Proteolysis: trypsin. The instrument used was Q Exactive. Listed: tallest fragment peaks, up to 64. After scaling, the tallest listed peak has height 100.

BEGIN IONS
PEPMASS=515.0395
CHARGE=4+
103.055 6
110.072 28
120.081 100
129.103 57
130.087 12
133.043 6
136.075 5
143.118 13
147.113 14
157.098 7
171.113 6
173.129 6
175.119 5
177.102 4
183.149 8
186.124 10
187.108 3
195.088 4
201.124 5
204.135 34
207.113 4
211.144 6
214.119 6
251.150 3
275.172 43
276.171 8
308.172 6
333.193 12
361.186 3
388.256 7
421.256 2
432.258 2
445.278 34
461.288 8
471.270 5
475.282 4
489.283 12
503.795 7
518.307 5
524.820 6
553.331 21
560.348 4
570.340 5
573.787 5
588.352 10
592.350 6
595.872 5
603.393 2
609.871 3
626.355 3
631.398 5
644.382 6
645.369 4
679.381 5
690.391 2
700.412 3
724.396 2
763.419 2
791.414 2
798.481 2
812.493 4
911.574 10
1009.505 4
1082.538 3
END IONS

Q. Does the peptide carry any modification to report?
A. Yes - carbamidomethylation on C13.

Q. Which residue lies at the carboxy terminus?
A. K, that is, lysine.

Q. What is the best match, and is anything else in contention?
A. {"VGGFKVPILHGLC[Carbamidomethyl]SFGIAGK": "confident, 99%"}

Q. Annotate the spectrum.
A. 110.072 imm. H, 120.081 imm. F, 129.103 a2, 130.087 y1-NH3, 133.043 imm. C(cam), 143.118 internal GL-CO, 147.113 y1, 157.098 b2, 171.113 internal GL, 183.149 internal PI-CO, 186.124 a3, 187.108 y2-NH3, 195.088 internal HG, 204.135 y2, 211.144 internal PI, 214.119 b3, 251.150 internal LH, 275.172 y3, 276.171 internal FK, 308.172 internal LHG, 333.193 a4, 361.186 b4, 388.256 y4, 421.256 internal ILHG, 432.258 internal GFKV, 445.278 y5, 461.288 a5, 471.270 b5-H2O, 489.283 b5, 518.307 internal PILHG, 524.820 b10++, 553.331 b11++, 570.340 b6-H2O, 573.787 y11++, 588.352 b6, 592.350 y6, 609.871 b12++, 631.398 internal PILHGL, 679.381 y7, 724.396 b14-H2O++, 911.574 b9

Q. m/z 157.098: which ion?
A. mz=157.098; ion=b2; description=the first 2 residues (VG), charge 1+